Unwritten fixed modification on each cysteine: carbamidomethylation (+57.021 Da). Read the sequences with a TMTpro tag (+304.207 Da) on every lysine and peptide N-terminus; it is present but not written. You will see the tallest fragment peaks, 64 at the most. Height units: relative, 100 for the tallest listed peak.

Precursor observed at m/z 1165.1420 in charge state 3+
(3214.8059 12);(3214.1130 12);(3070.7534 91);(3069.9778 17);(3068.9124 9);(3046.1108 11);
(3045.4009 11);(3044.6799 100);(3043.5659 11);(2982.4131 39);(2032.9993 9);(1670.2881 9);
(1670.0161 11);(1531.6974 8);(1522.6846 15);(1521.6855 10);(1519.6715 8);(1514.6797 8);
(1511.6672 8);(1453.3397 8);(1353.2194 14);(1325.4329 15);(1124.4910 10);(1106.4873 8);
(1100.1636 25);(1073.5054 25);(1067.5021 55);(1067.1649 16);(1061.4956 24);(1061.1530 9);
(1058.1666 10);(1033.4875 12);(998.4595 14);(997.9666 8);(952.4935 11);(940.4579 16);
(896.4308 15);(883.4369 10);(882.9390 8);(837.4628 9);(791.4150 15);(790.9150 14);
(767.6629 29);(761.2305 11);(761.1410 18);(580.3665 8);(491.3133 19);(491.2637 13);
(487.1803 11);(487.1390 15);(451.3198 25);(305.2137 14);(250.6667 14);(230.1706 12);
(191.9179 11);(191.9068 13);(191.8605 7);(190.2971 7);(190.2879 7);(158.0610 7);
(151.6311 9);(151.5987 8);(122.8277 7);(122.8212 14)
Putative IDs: {"GFEEEHKDS(+79.97)DDDS(+79.97)S(+79.97)DDEQEK": 0.95}
Formula: C116[13C]21H211N28[15N]6O65P3
Theoretical neutral mass: 3492.3990 Da
Error: +1.5 ppm
Intensity explained: 23%
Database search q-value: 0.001
Species: Mus musculus
Fragment matches: 305.2137 whole tag, 451.3198 y1+, 580.3665 y2+, 790.9150 b8++, 791.4150 b8++ M+1, 837.4628 y4+, 882.9390 b10-H3PO4++, 883.4369 b10-H3PO4++ M+1, 896.4308 b5+, 940.4579 b11-H3PO4++, 952.4935 y5+, 997.9666 b12-H3PO4++, 998.4595 b12-H3PO4++ M+1, 1033.4875 b6+, 1067.5021 y6+

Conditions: This sample is of Mus musculus origin. Sample details: material: whole brain; time: postnatal day 21; extract: phosphopeptide immunoaffinity enrichment. Proteins were digested with trypsin. The instrument was Orbitrap Fusion, and the fragmentation method was HCD.